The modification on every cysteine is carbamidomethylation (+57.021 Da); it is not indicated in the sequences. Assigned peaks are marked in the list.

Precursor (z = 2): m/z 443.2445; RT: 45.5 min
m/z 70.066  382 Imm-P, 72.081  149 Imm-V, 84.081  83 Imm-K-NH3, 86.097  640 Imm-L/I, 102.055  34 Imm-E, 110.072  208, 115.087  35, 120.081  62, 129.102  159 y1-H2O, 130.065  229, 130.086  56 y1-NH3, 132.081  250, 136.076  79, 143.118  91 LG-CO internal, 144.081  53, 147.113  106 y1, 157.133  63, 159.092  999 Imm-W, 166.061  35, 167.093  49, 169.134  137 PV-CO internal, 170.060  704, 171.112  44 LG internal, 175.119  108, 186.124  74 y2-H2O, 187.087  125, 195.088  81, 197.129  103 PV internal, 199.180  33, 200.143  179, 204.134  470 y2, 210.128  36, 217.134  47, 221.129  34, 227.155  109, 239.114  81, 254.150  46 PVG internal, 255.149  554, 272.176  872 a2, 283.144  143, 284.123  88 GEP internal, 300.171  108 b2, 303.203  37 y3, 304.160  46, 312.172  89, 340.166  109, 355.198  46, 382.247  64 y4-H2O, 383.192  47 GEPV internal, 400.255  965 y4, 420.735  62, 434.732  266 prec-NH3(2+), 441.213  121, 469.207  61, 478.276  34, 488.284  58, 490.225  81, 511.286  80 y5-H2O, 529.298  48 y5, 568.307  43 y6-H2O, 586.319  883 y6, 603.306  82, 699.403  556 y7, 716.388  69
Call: WLGEPVGK (very high, 99%)
Modified residues: none
Calculated monoisotopic mass: 884.4756 Da
Error: -1.3 ppm
Matched intensity: 65%
Observed mass: 884.474 Da

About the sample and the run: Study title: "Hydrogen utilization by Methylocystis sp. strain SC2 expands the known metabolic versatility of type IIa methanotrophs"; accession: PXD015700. Sample origin: Methylocystis hydrogenophila. Recorded for this sample: strain: SC2; material: cells. Enzyme: trypsin. Measurements were performed with Q Exactive as the instrument.